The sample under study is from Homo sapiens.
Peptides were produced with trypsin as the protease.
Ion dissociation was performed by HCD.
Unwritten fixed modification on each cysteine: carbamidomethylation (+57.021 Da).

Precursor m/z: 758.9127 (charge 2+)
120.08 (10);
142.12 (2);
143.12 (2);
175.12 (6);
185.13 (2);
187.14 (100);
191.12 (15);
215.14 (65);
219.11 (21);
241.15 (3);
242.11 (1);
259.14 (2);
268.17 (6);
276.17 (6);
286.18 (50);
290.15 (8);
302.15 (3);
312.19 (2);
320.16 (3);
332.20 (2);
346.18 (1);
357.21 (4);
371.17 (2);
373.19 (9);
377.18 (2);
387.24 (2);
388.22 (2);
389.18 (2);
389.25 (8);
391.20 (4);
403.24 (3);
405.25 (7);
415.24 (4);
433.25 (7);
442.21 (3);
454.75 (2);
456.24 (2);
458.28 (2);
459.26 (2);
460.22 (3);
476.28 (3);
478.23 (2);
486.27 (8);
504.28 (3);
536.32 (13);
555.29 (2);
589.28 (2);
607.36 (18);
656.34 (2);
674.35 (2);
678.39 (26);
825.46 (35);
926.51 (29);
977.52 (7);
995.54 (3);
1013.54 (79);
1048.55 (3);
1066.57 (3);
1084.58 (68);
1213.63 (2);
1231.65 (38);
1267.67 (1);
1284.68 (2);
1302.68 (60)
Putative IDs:
1. TIAFASTFAAFLTR | very strong
Modifications: none | Formula: C72H109N17O19 | Theoretical neutral mass: 1515.8086 Da | Share of listed intensity explained: 92% | Backbone bonds with an ion: 12 of 13 | Organism: Homo sapiens | Neutral mass: 1515.811 Da | Stretches of unproven order: T1-I2
Annotated peaks:
F immonium 120.08
y1 175.12
int IA 185.13
a2 187.14
int AF-CO 191.12
b2 215.14
int AF 219.11
y2-NH3 259.14
b3-H2O 268.17
y2 276.17
b3 286.18
int AFA 290.15
int TFA-H2O 302.15
int TFA 320.16
int IAF 332.20
int AFAS 377.18
y3 389.25
int TFAA 391.20
int IAFA 403.24
a4 405.25
b4-H2O 415.24
b4 433.25
y8-H2O^2 454.75
a5 476.28
b5-H2O 486.27
b5 504.28
y4 536.32
y5 607.36
b7-H2O 674.35
y6 678.39
y7 825.46
y8 926.51
y9-H2O 995.54
y9 1013.54
y10-H2O 1066.57
y10 1084.58
y11-H2O 1213.63
y11 1231.65
y12-H2O 1284.68
y12 1302.68